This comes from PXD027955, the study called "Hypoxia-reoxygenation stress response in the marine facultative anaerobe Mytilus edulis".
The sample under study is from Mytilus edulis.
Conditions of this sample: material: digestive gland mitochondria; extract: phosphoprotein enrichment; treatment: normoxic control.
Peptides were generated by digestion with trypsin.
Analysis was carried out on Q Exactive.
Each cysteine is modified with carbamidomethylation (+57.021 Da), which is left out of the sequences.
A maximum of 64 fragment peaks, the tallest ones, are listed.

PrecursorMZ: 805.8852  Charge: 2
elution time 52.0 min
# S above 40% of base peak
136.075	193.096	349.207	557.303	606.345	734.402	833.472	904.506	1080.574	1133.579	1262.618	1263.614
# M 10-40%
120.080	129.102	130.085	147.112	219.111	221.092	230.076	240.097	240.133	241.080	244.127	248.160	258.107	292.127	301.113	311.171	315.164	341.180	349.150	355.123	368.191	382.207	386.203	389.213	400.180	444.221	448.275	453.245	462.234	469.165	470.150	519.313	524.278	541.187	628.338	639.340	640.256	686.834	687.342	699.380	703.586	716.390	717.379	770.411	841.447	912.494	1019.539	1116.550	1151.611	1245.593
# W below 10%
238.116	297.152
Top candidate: GYQENDAVQSAVTTK (near certain)
Elemental formula: C67H107N19O27
Calculated monoisotopic mass: 1609.7584 Da
Precursor error: -1.6 ppm
Bond coverage: 13 of 14
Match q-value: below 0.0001
Protein: P2RX4 (MEDL_50704, A0A8S3U425)
Order not shown by the fragments: G1-Y2
Fragment ions: 129.10 (y1-H2O) | 130.09 (y1-NH3) | 136.08 (Imm-Y) | 147.11 (y1) | 193.10 (a2) | 221.09 (b2) | 230.08 (ND internal) | 240.10 (QE-H2O internal) | 248.16 (y2) | 258.11 (QE internal) | 292.13 (YQ internal) | 297.15 (VQS-H2O internal) | 301.11 (NDA internal) | 315.16 (VQS internal) | 349.15 (b3) | 349.21 (y3) | 386.20 (AVQS internal) | 400.18 (NDAV internal) | 448.28 (y4) | 519.31 (y5) | 606.35 (y6) | 686.83 (y13-H2O^2) | 687.34 (y13-H2O^2 M+1) | 716.39 (y7-H2O) | 717.38 (y7-NH3) | 734.40 (y7) | 833.47 (y8) | 904.51 (y9) | 1019.54 (y10) | 1116.55 (y11-NH3) | 1133.58 (y11) | 1245.59 (y12-NH3) | 1262.62 (y12) | 1263.61 (y12 M+1)